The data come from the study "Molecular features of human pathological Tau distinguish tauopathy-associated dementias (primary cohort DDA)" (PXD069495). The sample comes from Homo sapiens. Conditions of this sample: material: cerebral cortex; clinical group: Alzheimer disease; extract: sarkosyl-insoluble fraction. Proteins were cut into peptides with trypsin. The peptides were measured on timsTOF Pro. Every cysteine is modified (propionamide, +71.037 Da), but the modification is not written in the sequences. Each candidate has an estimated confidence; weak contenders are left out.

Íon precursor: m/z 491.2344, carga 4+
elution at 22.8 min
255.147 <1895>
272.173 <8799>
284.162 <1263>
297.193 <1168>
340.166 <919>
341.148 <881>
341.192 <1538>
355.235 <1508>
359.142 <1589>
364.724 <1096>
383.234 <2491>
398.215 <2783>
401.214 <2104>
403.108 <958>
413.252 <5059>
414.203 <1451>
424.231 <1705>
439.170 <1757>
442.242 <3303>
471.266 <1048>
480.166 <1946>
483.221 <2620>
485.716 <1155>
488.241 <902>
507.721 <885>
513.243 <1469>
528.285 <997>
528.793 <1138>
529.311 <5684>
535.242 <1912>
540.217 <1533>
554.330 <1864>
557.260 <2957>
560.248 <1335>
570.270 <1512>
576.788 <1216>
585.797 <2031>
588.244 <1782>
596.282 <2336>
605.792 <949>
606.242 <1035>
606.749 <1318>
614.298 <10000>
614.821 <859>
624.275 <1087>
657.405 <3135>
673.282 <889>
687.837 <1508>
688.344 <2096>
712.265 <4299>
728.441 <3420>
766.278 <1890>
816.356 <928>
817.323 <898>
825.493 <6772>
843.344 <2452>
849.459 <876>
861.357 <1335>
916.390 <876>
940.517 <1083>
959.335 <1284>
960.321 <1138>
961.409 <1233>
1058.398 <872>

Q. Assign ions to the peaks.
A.
255.147	y(2)-NH3
272.173	y(2)
297.193	int PAK
359.142	int SPC
364.724	y(6)^2
401.214	y(3)
403.108	int GDDD
413.252	y(7)^2
414.203	b(4)
528.285	y(9)^2
529.311	y(4)
554.330	int PAKKE
560.248	a(5)
576.788	y(10)-H2O^2
585.797	y(10)^2
588.244	b(5)
605.792	y(11)-NH3^2
614.298	y(11)^2
657.405	y(5)
687.837	y(12)^2
688.344	y(12)^2 isotope
728.441	y(6)
825.493	y(7)
940.517	y(8)

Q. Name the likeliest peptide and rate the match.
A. TQSPCFGDDDPAKKEPR - 0.99

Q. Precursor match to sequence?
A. A theoretical m/z of 491.2310 puts the error at +6.9 ppm.